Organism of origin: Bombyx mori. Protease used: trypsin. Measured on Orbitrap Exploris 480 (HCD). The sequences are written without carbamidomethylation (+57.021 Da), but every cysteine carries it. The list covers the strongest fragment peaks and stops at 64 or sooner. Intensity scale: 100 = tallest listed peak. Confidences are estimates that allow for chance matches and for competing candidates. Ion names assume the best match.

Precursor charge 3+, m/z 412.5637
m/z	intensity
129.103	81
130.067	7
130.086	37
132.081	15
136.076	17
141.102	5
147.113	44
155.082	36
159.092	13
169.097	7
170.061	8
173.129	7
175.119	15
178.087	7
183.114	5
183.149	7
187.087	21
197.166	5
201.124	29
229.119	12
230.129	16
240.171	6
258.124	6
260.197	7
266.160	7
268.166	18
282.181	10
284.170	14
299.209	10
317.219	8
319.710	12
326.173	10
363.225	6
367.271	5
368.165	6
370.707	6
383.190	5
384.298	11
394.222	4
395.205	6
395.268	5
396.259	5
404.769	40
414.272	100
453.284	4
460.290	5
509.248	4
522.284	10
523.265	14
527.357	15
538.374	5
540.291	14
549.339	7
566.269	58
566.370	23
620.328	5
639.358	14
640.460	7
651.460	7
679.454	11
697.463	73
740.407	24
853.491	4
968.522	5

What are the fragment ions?
ion	m/z
y1	147.113
y2	284.170
y4	540.291
y5	639.358
y6	740.407
y6 2+	370.707
y7	853.491
y8	968.522
b2	155.082
b3	268.166
b4	383.190
y1-H2O	129.103
y1-NH3	130.086
y2-H2O	266.160
y3-H2O	394.222
y3-NH3	395.205
y4-NH3	523.265
a3	240.171
int PLD	326.173

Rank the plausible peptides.
1. GPLDITVQQHK (secure, 99%)

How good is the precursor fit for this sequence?
theoretical_mz=412.5629; error=+1.8 ppm.

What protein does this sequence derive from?
Dystroglycan 1 (A0A8R2DNK9), residues 659 to 669 (not unique: other genes encoding it, 4).

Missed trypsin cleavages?
No missed cleavages.

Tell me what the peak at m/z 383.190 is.
For m/z 383.190, the assignment is b4: the first 4 residues (GPLD), charge 1+.